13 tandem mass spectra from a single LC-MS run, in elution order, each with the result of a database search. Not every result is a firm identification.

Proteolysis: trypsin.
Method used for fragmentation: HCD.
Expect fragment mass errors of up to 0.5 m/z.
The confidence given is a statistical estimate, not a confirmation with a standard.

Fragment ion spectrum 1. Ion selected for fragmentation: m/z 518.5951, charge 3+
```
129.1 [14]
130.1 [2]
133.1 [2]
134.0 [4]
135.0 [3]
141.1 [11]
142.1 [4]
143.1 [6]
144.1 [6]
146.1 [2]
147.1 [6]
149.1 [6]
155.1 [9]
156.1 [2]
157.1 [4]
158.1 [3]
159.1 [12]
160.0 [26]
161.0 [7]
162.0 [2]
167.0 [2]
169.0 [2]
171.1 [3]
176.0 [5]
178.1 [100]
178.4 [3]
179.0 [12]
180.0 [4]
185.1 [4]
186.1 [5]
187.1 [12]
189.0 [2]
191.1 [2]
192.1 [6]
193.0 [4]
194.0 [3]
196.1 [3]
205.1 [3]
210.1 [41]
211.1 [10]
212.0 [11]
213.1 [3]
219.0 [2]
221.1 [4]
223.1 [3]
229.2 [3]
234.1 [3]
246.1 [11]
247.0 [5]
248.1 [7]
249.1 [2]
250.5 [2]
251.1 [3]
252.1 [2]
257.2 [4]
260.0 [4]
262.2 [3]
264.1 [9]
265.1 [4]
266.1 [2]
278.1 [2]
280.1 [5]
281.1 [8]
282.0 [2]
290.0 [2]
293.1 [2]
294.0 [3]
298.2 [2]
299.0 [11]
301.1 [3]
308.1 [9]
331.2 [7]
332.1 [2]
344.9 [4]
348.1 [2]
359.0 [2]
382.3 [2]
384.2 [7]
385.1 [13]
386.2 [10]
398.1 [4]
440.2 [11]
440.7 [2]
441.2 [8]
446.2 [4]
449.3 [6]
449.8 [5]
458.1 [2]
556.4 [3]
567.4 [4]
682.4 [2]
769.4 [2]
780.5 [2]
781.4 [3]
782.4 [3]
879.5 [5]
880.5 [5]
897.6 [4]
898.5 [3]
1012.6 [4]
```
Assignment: GENAAVN(+0.98)QRPANPSK, medium; GENAAVNQ(+0.98)RPANPSK, very low
Assignments for the first candidate: y1-H2O (129.1) | y1 (147.1) | a2 (159.1) | b2 (187.1) | y2 (234.1) | b3 (301.1) | y3 (331.2) | y7++ (385.1) | y8-H2O++ (440.2) | y7 (769.4) | y8 (897.6) | y8 13C (898.5) | y9 (1012.6)

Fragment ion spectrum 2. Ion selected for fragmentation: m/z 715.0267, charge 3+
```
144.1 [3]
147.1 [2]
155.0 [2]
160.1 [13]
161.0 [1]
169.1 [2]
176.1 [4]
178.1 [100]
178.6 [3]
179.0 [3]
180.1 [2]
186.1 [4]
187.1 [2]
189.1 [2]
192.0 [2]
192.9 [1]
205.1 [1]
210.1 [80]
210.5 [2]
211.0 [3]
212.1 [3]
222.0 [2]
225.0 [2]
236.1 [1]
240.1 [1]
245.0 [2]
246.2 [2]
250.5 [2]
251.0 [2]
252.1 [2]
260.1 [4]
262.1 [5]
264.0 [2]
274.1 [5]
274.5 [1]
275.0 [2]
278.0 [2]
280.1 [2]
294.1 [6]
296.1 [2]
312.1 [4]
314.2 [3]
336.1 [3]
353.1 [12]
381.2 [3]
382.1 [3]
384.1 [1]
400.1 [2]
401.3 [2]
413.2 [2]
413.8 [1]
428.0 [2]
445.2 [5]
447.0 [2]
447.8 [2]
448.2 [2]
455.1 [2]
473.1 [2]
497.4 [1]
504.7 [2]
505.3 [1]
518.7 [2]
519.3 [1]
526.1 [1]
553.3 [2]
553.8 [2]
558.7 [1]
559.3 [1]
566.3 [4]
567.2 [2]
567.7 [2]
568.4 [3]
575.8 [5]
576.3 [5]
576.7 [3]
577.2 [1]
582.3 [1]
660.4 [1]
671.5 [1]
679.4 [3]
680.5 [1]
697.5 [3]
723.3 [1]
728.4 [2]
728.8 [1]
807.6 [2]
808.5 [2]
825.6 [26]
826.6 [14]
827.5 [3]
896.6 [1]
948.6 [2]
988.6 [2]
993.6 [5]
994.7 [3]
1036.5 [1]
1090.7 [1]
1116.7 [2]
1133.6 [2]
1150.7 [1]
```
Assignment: (+57.02)-KQQQQSHNNPAPGPEGQLK, medium; K(+57.02)QQQQSHNNPAPGPEGQLK, very low
Assignments for the first candidate: y1 (147.1) | b1 (186.1) | y2 (260.1) | b2-H2O (296.1) | b2 (314.2) | y4 (445.2) | b9++ (575.8) | y7 (728.4) | y8 (825.6) | y8 13C (826.6) | y10 (993.6) | y10 13C (994.7)

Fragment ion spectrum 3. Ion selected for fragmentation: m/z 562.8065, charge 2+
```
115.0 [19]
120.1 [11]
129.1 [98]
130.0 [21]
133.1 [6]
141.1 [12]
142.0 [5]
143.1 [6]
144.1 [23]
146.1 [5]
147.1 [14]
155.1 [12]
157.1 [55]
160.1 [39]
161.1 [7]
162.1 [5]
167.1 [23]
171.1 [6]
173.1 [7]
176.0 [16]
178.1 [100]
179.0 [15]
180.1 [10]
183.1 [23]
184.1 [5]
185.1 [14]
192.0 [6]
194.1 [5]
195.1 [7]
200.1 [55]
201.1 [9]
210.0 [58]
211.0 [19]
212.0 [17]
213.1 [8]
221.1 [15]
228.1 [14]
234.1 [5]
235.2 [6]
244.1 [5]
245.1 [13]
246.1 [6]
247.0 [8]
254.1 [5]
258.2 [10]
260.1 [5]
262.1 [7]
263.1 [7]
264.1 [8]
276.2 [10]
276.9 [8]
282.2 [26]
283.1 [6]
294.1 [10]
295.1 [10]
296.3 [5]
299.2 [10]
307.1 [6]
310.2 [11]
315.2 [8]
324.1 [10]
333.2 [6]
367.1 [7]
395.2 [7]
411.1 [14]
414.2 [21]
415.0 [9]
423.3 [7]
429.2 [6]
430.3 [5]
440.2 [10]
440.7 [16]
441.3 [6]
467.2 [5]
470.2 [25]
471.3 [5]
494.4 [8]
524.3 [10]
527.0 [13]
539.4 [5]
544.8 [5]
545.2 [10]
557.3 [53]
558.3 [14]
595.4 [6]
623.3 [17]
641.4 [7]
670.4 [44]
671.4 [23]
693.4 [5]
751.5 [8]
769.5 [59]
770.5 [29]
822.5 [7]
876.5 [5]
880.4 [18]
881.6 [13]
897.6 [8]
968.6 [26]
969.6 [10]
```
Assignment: GVAQVISH(+57.02)EK, low; GVAQVISHE(+57.02)K, very low
Assignments for the first candidate: a2 (129.1) | y1 (147.1) | b2 (157.1) | a3 (200.1) | b3 (228.1) | y2-H2O (258.2) | y2 (276.2) | y3 (470.2) | y3 13C (471.3) | y4-H2O (539.4) | y4 (557.3) | y4 13C (558.3) | y5 (670.4) | y5 13C (671.4) | y6-H2O (751.5) | y6 (769.5) | y6 13C (770.5) | y7 (897.6) | y8 (968.6) | y8 13C (969.6)

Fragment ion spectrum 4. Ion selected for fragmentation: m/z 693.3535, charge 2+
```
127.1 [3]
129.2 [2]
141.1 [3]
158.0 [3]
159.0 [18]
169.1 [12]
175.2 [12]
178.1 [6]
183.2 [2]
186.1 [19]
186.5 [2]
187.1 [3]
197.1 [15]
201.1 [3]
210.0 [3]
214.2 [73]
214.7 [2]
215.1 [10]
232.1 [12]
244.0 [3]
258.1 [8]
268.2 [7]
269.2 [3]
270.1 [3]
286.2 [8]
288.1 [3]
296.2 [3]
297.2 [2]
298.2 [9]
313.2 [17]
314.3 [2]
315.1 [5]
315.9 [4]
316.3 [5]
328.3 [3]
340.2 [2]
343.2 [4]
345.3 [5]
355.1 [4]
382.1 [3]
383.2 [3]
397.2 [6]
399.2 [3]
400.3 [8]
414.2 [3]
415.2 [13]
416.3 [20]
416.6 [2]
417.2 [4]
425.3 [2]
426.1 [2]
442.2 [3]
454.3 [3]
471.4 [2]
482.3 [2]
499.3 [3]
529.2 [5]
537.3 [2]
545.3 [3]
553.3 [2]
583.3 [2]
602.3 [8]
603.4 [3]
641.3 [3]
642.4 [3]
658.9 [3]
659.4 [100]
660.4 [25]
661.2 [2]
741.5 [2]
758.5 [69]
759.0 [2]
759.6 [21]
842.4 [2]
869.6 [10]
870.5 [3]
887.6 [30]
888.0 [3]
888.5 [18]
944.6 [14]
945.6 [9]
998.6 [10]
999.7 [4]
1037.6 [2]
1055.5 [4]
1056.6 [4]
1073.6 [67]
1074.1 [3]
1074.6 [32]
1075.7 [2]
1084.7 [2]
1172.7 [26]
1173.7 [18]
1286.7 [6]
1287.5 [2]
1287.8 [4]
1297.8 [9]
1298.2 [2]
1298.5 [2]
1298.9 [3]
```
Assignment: VNVE(+57.02)EVGGEALGR, medium
Assignments: y1 (175.2) | a2 (186.1) | b2-NH3 (197.1) | b2 (214.2) | y2 (232.1) | b3-NH3 (296.2) | b3 (313.2) | y3-NH3 (328.3) | y3 (345.3) | y4-NH3 (399.2) | y4 (416.3) | b4-NH3 (482.3) | b4 (499.3) | y5 (545.3) | y6 (602.3) | y6 13C (603.4) | y7-H2O (641.3) | y7 (659.4) | y7 13C (660.4) | y8 (758.5) | y9-H2O (869.6) | y9 (887.6) | y10-H2O (1055.5) | y10 (1073.6) | y11 (1172.7) | y11 13C (1173.7) | y12 (1286.7)

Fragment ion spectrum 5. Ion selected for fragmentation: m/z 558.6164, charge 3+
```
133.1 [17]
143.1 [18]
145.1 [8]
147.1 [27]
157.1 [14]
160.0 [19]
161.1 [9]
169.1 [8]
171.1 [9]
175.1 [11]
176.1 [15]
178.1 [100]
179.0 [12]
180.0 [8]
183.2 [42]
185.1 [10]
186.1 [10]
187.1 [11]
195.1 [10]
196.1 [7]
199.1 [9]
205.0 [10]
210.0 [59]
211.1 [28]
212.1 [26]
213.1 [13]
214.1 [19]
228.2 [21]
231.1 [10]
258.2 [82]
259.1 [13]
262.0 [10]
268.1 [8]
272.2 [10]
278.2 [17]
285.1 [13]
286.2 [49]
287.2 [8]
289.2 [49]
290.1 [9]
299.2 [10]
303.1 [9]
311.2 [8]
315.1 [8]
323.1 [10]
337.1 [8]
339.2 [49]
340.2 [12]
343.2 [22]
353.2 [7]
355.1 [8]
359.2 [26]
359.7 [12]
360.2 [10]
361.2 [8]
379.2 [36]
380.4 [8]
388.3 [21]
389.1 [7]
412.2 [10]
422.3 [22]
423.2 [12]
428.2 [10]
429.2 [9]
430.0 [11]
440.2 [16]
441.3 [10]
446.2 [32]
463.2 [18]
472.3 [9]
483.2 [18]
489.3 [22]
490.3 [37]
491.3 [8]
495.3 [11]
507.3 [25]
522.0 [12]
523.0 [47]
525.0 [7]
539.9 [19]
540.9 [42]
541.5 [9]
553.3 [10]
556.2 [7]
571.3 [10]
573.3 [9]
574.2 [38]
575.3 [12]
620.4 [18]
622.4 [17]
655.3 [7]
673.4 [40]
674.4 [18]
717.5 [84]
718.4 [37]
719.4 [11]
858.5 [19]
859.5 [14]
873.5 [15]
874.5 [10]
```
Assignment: (+57.02)-DLC(+57.02)QVQGVPLQTMK, low; D(+57.02)LC(+57.02)QVQGVPLQTMK, very low
Assignments for the first candidate: a1 (145.1) | y1 (147.1) | a2 (258.2) | b2-H2O (268.1) | y2 (278.2) | b2 (286.2) | y3 (379.2) | y3 13C (380.4) | b7++ (430.0) | b3 (446.2) | y4-H2O (489.3) | y4 (507.3) | b4-H2O (556.2) | b4 (574.2) | b4 13C (575.3) | y5 (620.4) | b5-H2O (655.3) | b5 (673.4) | b5 13C (674.4) | y6 (717.5) | y6 13C (718.4) | y8 (873.5) | y8 13C (874.5)

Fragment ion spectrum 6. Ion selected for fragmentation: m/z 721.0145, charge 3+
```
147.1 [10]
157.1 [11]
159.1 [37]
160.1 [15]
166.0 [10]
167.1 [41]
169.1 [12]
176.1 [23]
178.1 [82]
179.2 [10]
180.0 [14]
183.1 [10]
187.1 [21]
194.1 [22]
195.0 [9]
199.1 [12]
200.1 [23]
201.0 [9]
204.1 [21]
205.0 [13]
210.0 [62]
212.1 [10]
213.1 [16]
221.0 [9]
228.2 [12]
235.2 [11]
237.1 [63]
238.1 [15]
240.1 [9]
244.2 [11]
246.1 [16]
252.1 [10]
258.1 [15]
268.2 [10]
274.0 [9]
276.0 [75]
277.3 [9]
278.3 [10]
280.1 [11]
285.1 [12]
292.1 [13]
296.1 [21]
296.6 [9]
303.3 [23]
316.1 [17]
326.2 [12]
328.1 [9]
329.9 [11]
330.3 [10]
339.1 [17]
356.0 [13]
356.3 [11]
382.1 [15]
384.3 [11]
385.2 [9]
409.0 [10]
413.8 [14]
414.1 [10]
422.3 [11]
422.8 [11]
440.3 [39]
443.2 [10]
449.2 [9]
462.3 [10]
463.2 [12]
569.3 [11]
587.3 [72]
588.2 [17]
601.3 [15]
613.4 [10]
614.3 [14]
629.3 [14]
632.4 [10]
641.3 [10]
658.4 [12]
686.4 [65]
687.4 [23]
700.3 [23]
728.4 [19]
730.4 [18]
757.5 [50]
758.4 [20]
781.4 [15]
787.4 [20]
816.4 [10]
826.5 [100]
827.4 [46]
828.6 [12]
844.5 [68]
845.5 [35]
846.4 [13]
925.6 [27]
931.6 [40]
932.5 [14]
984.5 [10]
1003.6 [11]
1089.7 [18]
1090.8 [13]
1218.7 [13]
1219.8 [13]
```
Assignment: H(+57.02)TFSGVASVESASGEAFHVGK, low; (+57.02)-HTFSGVASVESASGEAFHVGK, very low
Assignments for the first candidate: y1 (147.1) | a1 (167.1) | y2-NH3 (187.1) | y2 (204.1) | a2 (268.2) | b2 (296.1) | y3 (303.3) | y4-H2O (422.3) | b8++ or y8++ (422.8) | y4 (440.3) | b3 (443.2) | b5-H2O or y5-H2O (569.3) | b5 or y5 (587.3) | y6 or a6 (658.4) | b6 (686.4) | b6 13C (687.4) | b7 (757.5) | b7 13C (758.4) | y7 (787.4) | y17++ or a8 (816.4) | b8-H2O or y8-H2O (826.5) | y8 or b8 (844.5) | y9 (931.6) | y9 13C (932.5) | y12 (1218.7)

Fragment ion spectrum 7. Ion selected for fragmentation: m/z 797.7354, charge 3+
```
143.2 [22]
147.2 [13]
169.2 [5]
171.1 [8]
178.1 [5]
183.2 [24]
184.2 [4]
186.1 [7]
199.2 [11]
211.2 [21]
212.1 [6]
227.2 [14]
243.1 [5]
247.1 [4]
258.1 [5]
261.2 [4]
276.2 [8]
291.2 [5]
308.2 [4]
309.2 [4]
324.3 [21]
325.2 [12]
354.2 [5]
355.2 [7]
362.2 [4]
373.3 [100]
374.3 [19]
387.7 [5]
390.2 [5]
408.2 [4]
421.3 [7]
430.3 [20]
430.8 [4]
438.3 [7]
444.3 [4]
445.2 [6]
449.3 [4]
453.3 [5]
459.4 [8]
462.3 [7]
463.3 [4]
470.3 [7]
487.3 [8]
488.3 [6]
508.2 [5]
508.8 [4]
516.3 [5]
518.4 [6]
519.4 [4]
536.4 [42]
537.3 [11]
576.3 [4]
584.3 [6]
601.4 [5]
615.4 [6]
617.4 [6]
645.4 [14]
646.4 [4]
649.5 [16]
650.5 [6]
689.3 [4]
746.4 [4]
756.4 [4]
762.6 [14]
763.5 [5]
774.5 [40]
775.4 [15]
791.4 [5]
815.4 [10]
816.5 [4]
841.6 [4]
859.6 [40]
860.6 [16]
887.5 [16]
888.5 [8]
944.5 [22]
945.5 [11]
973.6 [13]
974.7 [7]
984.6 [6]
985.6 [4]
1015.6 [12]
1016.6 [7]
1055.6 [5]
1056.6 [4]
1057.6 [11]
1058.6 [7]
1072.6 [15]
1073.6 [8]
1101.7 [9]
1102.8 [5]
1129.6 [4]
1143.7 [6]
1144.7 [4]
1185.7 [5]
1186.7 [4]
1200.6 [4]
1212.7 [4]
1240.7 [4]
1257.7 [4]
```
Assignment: NKFLDQNLQKYQAEC(+57.02)SQFK selected as M+2, very low; NKFLDQNLQKYQAEC(+57.02)SQ(+0.98)FK selected as M+1, very low; NKFLDQNLQKYQ(+0.98)AEC(+57.02)SQFK selected as M+1, very low
Assignments for the first candidate: y1 (147.2) | b2 (243.1) | b3-NH3 (373.3) | b3-NH3 13C (374.3) | b3 (390.2) | b8++ (487.3) | b6 (746.4) | b8 (973.6) | b8 13C (974.7) | b16++ (984.6) | b9 (1101.7) | b9 13C (1102.8)

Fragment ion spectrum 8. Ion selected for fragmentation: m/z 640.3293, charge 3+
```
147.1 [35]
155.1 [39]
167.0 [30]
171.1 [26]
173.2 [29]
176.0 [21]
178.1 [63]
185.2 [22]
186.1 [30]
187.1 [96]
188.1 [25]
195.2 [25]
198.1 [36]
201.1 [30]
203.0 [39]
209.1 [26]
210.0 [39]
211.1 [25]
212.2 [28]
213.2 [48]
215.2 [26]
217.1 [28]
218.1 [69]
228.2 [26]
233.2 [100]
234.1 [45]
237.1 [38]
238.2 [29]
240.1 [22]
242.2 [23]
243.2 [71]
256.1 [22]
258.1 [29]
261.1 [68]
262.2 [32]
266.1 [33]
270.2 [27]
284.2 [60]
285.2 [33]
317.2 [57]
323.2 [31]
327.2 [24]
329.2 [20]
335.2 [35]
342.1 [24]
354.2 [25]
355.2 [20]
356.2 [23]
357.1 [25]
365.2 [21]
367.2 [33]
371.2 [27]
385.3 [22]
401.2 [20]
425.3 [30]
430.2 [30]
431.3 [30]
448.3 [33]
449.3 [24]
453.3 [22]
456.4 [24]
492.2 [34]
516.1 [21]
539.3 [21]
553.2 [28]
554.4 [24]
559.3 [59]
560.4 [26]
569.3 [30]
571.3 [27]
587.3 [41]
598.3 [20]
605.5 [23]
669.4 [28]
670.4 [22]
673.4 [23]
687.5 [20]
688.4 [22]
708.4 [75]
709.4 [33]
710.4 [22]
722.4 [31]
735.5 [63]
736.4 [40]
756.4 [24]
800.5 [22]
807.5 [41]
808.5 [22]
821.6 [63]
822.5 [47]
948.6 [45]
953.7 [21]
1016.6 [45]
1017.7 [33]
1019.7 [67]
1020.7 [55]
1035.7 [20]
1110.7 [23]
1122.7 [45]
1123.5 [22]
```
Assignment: (+57.02)-GKFPDATETDLQELVAK, very low; GKFPD(+57.02)ATETDLQELVAK, very low
Assignments for the first candidate: y1 (147.1) | y2-NH3 (201.1) | a2 (215.2) | y2 (218.1) | b2 (243.2) | y3 (317.2) | y4 (430.2) | y5 (559.3) | y6-H2O (669.4) | b6 (673.4) | y6 (687.5) | b7-H2O or y14-H2O++ (756.4) | y7 (800.5) | y9 (1016.6) | y9 13C (1017.7)

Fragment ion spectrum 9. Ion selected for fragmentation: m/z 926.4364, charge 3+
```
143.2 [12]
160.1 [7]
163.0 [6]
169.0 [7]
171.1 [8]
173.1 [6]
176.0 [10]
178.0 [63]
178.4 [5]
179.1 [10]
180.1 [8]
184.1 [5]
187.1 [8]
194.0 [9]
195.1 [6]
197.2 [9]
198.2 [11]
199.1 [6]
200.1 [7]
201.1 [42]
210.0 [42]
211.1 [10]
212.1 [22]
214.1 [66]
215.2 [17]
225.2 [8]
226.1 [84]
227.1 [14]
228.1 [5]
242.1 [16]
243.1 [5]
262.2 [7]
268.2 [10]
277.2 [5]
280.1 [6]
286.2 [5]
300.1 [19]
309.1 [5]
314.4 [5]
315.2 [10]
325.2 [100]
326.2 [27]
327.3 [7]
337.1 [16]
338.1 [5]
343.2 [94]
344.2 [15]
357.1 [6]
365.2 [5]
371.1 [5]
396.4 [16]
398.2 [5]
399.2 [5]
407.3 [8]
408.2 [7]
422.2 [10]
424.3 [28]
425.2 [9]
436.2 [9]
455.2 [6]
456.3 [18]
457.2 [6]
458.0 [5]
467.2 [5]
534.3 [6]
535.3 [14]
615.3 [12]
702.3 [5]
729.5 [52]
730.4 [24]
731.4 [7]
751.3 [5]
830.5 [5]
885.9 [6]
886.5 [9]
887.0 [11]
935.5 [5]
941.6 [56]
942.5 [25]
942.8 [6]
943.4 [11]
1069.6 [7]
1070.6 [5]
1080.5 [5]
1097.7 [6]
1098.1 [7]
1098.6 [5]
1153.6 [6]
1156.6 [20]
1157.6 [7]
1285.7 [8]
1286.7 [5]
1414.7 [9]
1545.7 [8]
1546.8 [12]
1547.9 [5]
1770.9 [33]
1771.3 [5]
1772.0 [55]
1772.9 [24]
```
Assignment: (+43.01)-VAELQPQVVPQMEESQPDGHLC(+57.02)SR, fairly high
Assignments: b1 (143.2) | b2-NH3 (197.2) | b2 (214.1) | y2 (262.2) | y4++ (268.2) | a3 (315.2) | b3-H2O (325.2) | b3 (343.2) | y3 (422.2) | b4 (456.3) | b4 13C (457.2) | y4 (535.3) | y6 (729.5) | y6 13C (730.4) | y15++ (885.9) | y16++ (935.5) | y8 (941.6) | y8 13C (942.5) | y9 (1069.6) | y9 13C (1070.6) | y19++ (1097.7) | y10 (1156.6) | y10 13C (1157.6) | y11 (1285.7) | y11 13C (1286.7) | y12 (1414.7) | y13 (1545.7) | y15 (1770.9)

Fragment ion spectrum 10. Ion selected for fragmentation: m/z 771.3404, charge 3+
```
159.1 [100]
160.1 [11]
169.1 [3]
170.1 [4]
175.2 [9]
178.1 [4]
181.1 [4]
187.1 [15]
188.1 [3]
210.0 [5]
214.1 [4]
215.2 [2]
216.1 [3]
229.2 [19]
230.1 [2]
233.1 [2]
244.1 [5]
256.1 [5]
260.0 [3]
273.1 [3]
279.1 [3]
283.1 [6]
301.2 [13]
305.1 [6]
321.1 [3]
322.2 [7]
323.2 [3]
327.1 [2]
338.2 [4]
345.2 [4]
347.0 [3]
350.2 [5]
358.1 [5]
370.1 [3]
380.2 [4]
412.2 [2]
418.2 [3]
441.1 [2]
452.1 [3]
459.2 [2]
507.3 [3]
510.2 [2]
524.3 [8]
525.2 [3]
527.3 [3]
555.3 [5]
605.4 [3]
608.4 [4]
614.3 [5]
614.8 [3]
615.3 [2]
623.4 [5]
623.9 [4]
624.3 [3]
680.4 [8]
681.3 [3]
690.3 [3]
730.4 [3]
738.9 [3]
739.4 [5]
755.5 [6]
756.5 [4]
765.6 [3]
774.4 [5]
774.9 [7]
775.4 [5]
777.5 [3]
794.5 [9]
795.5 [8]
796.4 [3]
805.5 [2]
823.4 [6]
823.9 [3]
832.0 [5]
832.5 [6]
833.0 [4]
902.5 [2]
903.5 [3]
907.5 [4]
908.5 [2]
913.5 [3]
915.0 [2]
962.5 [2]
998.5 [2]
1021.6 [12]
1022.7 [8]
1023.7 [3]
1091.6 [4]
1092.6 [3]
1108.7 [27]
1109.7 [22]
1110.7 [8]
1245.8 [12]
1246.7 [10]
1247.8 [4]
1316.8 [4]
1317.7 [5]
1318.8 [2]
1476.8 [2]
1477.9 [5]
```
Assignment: GGWWYNAC(+57.02)AHSNLN(+0.98)GVWYR, medium; GGWWYNAC(+57.02)AHSN(+0.98)LNGVWYR, very low
Assignments for the first candidate: W immonium (159.1) | y1 (175.2) | b3 (301.2) | y2 (338.2) | y3 (524.3) | y3 13C (525.2) | y4-H2O (605.4) | y4 (623.4) | y10++ (623.9) | y5 (680.4) | y5 13C (681.3) | y12++ (739.4) | y13++ (774.9) | y6-H2O (777.5) | y14++ (832.0) | y15++ (913.5) | y11 (1317.7) | y11 13C (1318.8) | y12 (1477.9)

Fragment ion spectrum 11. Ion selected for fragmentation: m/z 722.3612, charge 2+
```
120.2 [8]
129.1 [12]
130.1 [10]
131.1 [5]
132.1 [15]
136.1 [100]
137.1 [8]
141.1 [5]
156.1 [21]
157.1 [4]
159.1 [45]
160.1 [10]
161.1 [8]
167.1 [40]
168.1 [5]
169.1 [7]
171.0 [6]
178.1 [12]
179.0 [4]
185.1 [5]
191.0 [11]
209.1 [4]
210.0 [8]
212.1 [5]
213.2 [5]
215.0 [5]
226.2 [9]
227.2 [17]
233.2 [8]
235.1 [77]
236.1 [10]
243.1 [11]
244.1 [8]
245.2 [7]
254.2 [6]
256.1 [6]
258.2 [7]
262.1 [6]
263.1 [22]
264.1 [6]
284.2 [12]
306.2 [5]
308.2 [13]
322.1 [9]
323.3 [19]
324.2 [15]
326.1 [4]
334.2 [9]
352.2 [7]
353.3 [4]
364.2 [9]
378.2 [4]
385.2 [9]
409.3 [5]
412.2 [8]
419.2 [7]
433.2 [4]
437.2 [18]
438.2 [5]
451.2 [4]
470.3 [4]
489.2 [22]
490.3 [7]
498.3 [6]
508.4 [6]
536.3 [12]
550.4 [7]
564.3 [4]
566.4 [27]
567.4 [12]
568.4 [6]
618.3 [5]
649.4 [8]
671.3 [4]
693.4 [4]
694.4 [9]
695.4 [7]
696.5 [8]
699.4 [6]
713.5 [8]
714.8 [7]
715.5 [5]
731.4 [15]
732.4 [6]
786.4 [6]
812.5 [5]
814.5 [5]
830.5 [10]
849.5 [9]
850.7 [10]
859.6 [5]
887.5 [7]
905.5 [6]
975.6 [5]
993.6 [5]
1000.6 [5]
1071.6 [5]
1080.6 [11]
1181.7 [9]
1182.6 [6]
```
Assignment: YVTSYVLEH(+57.02)LY, low
Assignments: a2 (235.1) | b2 (263.1) | b3 (364.2) | b4-H2O (433.2) | b4 (451.2) | y3 (489.2) | y3 13C (490.3) | y4 (618.3) | y5 (731.4) | y5 13C (732.4) | y6-H2O (812.5) | y6 (830.5) | y7 (993.6) | y8 (1080.6) | y9 (1181.7) | y9 13C (1182.6)

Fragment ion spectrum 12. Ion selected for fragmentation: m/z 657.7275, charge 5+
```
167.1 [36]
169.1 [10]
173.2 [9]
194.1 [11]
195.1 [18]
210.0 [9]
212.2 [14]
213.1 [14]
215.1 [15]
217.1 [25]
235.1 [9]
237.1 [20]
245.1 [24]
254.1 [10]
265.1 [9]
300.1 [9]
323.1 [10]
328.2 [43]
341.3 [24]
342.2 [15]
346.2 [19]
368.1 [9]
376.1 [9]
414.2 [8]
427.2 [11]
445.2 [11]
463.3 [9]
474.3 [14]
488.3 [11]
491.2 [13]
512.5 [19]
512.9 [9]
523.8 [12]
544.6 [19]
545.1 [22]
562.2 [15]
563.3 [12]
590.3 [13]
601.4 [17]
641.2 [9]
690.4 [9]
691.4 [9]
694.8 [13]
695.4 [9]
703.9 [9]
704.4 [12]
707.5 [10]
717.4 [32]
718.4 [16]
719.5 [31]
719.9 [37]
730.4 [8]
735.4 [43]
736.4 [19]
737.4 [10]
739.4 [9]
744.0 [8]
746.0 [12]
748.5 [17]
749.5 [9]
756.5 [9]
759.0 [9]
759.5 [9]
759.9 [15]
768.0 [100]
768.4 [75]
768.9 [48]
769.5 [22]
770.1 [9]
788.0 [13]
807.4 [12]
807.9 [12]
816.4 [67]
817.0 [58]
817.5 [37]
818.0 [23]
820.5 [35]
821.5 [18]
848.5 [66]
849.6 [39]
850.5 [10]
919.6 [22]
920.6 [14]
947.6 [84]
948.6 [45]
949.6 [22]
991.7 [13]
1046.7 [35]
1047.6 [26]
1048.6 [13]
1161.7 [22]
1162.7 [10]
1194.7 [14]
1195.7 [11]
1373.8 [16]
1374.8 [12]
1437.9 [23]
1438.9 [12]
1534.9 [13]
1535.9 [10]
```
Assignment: RPC(+57.02)FSSLVVDETYVPPPFSDDKFIFH(+57.02)K, medium
Assignments: y2 (341.3) | b3 (414.2) | b8++ (474.3) | y3 (488.3) | y4 (601.4) | a6 (707.5) | b6-H2O (717.4) | b6-H2O 13C (718.4) | y11++ (719.5) | b6 (735.4) | b6 13C (736.4) | y5 (748.5) | y5 13C (749.5) | y12++ (768.0) | y13++ (816.4) | a7 (820.5) | b7 (848.5) | b7 13C (849.6) | a8 (919.6) | b8 or y15++ (947.6) | y7 (991.7) | b9 or b18++ (1046.7) | b10 (1161.7) | b10 13C (1162.7) | b12-H2O (1373.8) | b12-H2O 13C (1374.8) | y11 (1437.9) | y11 13C (1438.9) | y12 (1534.9) | y12 13C (1535.9)

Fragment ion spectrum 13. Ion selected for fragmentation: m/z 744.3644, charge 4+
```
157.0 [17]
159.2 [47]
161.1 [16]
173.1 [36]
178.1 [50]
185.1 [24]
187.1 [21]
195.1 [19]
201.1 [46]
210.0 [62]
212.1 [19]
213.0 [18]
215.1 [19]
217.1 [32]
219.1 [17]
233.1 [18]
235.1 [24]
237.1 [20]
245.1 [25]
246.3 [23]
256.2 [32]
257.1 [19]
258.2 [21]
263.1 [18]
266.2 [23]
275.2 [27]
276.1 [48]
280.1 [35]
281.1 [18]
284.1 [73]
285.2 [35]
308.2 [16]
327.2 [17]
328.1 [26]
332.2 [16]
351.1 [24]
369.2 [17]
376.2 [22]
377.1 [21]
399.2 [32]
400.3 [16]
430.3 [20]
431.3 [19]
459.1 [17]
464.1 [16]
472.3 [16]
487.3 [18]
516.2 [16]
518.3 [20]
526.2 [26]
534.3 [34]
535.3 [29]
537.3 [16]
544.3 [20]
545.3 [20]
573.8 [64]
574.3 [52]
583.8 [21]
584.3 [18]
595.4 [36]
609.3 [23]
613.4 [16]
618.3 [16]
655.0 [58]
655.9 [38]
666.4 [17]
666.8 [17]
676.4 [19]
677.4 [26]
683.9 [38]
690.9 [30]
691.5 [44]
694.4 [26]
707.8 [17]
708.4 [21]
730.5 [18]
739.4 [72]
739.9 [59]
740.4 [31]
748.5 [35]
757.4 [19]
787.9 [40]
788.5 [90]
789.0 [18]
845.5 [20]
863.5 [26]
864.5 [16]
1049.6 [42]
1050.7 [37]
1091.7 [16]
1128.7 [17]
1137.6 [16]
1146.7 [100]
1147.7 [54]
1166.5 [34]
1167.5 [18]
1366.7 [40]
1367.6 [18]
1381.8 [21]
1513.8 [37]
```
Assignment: C(+57.02)FSSLVVDETYVPPPFSDDKFIFHK, high
Assignments: y2-H2O (266.2) | a2 (280.1) | y2 (284.1) | b2 (308.2) | b4-H2O (464.1) | y4 (544.3) | b5 (595.4) | a6 (666.4) | b6-H2O (676.4) | y11++ (690.9) | y5 (691.5) | b6 (694.4) | y12++ (739.4) | y13++ (787.9) | y8 (1049.6) | y18++ (1091.7)